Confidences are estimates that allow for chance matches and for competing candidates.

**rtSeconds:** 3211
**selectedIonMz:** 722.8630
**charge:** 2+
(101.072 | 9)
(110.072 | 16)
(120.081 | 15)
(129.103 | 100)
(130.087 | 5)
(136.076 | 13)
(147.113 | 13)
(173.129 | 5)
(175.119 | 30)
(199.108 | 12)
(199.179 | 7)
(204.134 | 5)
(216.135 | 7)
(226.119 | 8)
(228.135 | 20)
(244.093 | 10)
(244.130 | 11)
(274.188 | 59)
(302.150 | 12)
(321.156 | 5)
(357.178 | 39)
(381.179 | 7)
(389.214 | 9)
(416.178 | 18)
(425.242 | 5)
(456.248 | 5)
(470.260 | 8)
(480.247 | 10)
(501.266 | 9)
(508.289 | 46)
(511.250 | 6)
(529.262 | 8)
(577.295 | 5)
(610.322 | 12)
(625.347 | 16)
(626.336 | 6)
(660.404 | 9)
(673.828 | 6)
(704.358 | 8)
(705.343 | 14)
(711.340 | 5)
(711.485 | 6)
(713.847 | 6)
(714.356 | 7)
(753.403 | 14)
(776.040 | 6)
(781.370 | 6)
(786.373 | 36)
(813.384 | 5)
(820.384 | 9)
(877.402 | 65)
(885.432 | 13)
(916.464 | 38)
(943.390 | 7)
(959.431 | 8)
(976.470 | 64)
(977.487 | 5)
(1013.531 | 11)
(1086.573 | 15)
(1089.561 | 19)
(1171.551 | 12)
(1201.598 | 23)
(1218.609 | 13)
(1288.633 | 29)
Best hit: (+57.02)-VSDGIYQHVDVR
P(correct): 0.75
Not ruled out: none close
Peak annotations:
m/z 175.119: y1
m/z 274.188: y2
m/z 389.214: y3
m/z 625.347: y5
m/z 753.403: y6
m/z 916.464: y7
m/z 1086.573: y9
m/z 1201.598: y10
m/z 1288.633: y11
m/z 244.130: b2
m/z 416.178: b4
m/z 529.262: b5
m/z 820.384: b7
m/z 1171.551: b10
m/z 226.119: b2-H2O
m/z 511.250: b5-H2O
m/z 129.103: a1
m/z 216.135: a2
m/z 501.266: a5
m/z 714.356: precursor-NH3^2
m/z 101.072: immonium Q
m/z 110.072: immonium H
m/z 136.076: immonium Y

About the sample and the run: The sample under study is from Homo sapiens. Sample conditions: material: cells; extract: anti-Flag immunoprecipitation. Digested with trypsin. Note that the data were acquired on Q Exactive HF with HCD fragmentation.